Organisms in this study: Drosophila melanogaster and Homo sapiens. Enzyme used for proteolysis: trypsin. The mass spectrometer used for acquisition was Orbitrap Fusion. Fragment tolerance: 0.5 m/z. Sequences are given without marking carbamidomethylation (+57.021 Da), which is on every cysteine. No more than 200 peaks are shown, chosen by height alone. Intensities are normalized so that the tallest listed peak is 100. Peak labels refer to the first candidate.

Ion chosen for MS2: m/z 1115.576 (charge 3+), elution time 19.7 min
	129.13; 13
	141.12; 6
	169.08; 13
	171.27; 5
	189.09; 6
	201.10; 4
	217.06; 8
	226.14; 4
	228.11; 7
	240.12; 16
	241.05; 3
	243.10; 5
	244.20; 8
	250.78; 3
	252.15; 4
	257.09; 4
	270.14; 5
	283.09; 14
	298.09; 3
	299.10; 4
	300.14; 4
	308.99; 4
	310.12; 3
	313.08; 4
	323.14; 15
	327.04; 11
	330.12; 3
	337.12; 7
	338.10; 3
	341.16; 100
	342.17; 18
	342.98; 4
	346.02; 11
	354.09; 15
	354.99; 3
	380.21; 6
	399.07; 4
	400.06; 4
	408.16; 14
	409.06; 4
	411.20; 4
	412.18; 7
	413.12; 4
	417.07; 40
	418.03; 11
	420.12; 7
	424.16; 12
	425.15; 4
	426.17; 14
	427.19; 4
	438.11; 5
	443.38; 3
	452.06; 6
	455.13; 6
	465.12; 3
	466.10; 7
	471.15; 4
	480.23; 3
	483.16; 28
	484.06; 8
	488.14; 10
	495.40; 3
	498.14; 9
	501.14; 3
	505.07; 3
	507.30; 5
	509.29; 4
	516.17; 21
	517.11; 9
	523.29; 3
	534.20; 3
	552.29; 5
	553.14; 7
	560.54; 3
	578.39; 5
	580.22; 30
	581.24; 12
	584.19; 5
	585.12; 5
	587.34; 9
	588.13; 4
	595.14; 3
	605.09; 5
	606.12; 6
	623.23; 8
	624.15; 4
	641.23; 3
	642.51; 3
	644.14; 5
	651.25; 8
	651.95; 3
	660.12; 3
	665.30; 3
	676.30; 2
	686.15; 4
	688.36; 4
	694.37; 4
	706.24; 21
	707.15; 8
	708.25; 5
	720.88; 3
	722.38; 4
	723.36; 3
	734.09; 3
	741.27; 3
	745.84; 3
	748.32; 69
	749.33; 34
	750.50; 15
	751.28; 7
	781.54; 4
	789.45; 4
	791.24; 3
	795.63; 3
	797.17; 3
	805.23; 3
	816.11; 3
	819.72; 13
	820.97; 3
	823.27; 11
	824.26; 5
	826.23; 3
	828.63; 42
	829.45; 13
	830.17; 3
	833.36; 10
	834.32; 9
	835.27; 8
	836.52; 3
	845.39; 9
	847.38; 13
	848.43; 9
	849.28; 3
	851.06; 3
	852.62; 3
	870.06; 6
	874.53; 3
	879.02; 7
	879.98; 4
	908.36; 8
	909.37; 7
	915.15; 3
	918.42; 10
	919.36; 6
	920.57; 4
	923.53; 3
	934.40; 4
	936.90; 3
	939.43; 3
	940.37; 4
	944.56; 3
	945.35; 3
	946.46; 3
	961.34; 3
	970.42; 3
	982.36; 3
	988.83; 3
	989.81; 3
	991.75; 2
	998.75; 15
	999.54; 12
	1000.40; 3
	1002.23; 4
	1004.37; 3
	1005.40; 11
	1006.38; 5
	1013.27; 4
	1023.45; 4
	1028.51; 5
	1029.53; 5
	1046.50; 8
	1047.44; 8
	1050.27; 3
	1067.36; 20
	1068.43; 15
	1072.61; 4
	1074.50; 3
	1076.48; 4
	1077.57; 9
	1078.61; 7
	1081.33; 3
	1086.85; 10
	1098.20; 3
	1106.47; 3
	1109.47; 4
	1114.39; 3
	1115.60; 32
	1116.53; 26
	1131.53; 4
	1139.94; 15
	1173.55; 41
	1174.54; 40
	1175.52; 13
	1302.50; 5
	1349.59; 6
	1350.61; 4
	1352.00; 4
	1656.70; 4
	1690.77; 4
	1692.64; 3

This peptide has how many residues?
35 residues.

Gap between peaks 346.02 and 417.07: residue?
Difference 71.05, in line with alanine (A) (residue mass 71.04).

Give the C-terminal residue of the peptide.
Residue: lysine (K).

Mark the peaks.
217.06 b2; 323.14 y3-18; 341.16 y3; 346.02 b3; 399.07 b4-18; 412.18 y4; 417.07 b4; 418.03 b4 13C; 424.16 y9^2+; 483.16 y5; 484.06 y5 13C; 488.14 a5; 498.14 b5-18; 516.17 b5; 517.11 b5 13C; 580.22 y6; 581.24 y6 13C; 587.34 y13^2+; 644.14 b6; 651.25 y7; 741.27 b7; 748.32 y8; 749.33 y8 13C; 828.63 y18^2+; 845.39 b17^2+; 847.38 y9; 848.43 y9 13C; 918.42 y10; 919.36 y10 13C; 939.43 b9; 998.75 y22^2+; 1005.40 y11; 1006.38 y11 13C; 1067.36 b10; 1068.43 b10 13C; 1076.48 y12; 1077.57 b22-18^2+; 1086.85 b22^2+ or y34^3+; 1139.94 y25^2+; 1173.55 y13; 1349.59 b13; 1350.61 b13 13C

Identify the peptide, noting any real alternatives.
1) SEEAVKPPTQPGQPAATPAGQEPASAVPAPAAPPK: confident

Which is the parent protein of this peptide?
Brahma-associated protein 111kD (Bap111, Q9BIW6, Drosophila melanogaster), residues 354 to 388 (not unique: other genes encoding it, 1).

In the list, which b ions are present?
b2, b3, b4, b5, b6, b7, b9, b10, b13 and b17.

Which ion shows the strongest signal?
The ion y3 gives the peak at m/z 341.16; it corresponds to the last 3 residues (PPK), charge 1+.

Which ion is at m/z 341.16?
Ion y3 is the peak at m/z 341.16: the last 3 residues (PPK), charge 1+.